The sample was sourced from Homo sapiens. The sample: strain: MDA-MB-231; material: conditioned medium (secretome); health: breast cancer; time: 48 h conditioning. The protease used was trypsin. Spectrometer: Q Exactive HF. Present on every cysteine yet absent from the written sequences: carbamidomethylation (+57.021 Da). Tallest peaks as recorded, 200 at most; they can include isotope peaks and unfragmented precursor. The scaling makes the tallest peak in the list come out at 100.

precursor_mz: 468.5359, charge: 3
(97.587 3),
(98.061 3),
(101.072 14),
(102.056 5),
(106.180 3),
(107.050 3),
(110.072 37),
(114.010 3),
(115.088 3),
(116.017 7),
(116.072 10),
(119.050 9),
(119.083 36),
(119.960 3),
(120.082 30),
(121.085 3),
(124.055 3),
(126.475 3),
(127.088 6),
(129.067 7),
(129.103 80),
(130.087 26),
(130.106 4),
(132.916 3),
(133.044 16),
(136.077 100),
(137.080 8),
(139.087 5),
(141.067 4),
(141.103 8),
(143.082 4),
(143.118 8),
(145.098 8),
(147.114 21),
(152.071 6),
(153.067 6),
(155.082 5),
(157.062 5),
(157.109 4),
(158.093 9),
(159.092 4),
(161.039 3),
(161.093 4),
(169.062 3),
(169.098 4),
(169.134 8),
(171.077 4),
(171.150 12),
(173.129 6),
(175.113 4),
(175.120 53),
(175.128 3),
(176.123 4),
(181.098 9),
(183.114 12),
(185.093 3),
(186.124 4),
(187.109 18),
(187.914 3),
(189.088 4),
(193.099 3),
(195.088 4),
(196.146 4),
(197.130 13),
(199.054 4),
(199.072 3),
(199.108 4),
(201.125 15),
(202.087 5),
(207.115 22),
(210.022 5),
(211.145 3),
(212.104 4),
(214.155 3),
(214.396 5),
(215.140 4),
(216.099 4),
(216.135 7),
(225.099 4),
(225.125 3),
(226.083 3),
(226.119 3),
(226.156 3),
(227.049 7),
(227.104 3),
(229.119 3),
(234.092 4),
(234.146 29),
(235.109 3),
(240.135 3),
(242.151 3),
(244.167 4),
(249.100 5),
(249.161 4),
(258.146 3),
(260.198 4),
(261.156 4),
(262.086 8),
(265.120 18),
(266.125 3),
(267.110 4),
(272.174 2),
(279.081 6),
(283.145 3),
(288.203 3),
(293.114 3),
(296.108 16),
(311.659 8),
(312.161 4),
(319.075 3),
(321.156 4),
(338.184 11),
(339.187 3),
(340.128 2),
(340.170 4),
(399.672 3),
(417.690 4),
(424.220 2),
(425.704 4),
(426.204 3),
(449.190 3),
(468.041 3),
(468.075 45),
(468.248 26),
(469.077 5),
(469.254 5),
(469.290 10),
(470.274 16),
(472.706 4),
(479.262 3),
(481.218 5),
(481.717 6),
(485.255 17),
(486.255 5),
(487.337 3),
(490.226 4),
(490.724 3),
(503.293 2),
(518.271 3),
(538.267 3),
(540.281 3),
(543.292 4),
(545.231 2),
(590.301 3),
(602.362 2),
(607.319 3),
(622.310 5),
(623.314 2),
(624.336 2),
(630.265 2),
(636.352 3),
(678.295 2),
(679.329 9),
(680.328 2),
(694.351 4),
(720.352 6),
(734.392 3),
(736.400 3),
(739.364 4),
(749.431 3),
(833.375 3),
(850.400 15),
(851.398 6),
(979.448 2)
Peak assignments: y1 175.120 | y2 338.184 | y3 485.255 | y4 622.310 | y4 2+ 311.659 | y5 679.329 | y5 2+ 340.170 | y7 850.400 | y7 2+ 425.704 | y8 979.448 | y8 2+ 490.226 | b2 262.086 | y1-H2O 157.109 | y1-NH3 158.093 | y2-NH3 321.156 | y7-NH3 833.375 | y8-H2O 2+ 481.218 | y8-NH3 2+ 481.717 | a2 234.092 | immonium E 102.056 | immonium H 110.072 | immonium F 120.082 | immonium C(cam) 133.044 | immonium Y 136.077 | immonium F iso1 121.085 | immonium Y iso1 137.080 | y1 iso1 176.123 | y4 2+ iso1 312.161 | y2 iso1 339.187 | y7 2+ iso1 426.204 | y3 iso1 486.255 | y8 2+ iso1 490.724 | y4 iso1 623.314 | y5 iso1 680.328 | y7 iso1 851.398
Potential peptides: {"TCYEGNGHFYR": "99%"}
Mods: only the fixed ones
Calculated mass: 1402.5724 Da
Bonds covered: 8 of 10
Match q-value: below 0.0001